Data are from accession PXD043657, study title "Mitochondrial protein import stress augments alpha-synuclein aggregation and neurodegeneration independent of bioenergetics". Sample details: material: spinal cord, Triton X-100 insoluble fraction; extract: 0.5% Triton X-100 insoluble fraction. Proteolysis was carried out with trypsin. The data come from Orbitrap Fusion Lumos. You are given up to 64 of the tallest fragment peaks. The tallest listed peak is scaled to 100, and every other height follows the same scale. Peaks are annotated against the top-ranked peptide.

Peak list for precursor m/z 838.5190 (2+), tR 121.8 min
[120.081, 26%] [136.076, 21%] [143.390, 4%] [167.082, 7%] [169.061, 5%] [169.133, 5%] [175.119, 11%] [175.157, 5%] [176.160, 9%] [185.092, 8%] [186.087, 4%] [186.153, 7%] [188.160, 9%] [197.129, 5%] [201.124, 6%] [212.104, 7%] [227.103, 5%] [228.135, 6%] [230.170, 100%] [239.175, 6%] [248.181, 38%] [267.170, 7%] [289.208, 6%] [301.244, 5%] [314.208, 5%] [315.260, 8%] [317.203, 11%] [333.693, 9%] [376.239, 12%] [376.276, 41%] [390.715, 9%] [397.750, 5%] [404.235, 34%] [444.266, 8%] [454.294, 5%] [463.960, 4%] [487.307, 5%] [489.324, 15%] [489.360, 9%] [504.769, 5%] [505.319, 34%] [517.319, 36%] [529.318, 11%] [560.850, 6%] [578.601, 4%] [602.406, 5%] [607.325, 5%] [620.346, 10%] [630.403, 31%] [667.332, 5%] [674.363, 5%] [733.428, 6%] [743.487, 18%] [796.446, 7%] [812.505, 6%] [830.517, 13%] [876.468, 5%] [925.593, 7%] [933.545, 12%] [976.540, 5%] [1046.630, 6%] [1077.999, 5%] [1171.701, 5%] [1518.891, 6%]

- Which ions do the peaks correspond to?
  376.276 [y1 +K[TMT6plex]] | 505.319 [y2 +E] | 620.346 [y3 +D] | 733.428 [y4 +I] | 933.545 [y6 +SL] | 1046.630 [y7 +L] | 317.203 [b1 +[TMT6plex]-S] | 404.235 [b2 +S] | 517.319 [b3 +I] | 630.403 [b4 +L] | 743.487 [b5 +L] | 830.517 [b6 +S] | 487.307 [y2-H2O] | 812.505 [b6-H2O] | 925.593 [b7-H2O] | 289.208 [a1] | 376.239 [a2] | 489.324 [a3] | 602.406 [a4] | 201.124 [SI internal] | 314.208 [SIL internal] | 230.170 [tag ion]

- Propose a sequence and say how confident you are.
  [TMT6plex]-SSILLSLIDEK[TMT6plex] (confidence 99%)

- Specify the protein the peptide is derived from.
  Sacsin (Sacs, Q9JLC8), residues 2187 to 2197.

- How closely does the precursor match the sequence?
  The calculated m/z is 838.5159, so the error is +3.6 ppm.

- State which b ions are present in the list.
  b1, b2, b3, b4, b5 and b6.

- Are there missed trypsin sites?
  The peptide contains none.